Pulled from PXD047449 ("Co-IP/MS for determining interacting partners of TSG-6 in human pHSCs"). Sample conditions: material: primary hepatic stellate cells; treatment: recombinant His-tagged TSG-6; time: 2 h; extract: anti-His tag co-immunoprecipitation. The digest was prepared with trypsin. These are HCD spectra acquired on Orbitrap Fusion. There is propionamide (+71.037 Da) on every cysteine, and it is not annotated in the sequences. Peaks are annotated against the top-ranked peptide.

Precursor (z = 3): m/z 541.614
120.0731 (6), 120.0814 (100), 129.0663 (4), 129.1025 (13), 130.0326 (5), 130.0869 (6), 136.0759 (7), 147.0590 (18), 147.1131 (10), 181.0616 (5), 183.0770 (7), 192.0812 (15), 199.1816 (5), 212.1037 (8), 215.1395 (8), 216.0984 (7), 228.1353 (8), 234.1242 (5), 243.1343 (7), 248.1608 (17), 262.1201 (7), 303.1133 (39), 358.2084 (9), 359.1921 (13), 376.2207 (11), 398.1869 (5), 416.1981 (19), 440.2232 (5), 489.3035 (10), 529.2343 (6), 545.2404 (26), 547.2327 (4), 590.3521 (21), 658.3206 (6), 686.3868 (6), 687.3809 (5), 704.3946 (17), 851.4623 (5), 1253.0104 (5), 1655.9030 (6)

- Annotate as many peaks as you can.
  147.11 (y1), 248.16 (y2), 376.22 (y3), 489.30 (y4), 590.35 (y5), 704.39 (y6), 851.46 (y7), 303.11 (b2), 416.20 (b3), 545.24 (b4), 658.32 (b5), 129.10 (y1-H2O), 130.09 (y1-NH3), 358.21 (y3-H2O), 359.19 (y3-NH3), 686.39 (y6-H2O), 398.19 (b3-H2O), 147.06 (a1), 215.14 (internal TL), 216.10 (internal NT), 228.14 (internal IN), 234.12 (internal NF-CO), 243.13 (internal LE), 262.12 (internal NF), 120.08 (imm. F)

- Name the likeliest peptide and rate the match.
  CQLEINFNTLQTK - near certain

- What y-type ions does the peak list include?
  y1, y2, y3, y4, y5, y6 and y7.

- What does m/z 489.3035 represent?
  Assignment for m/z 489.3035: y4, i.e. the last 4 residues (LQTK), charge 1+.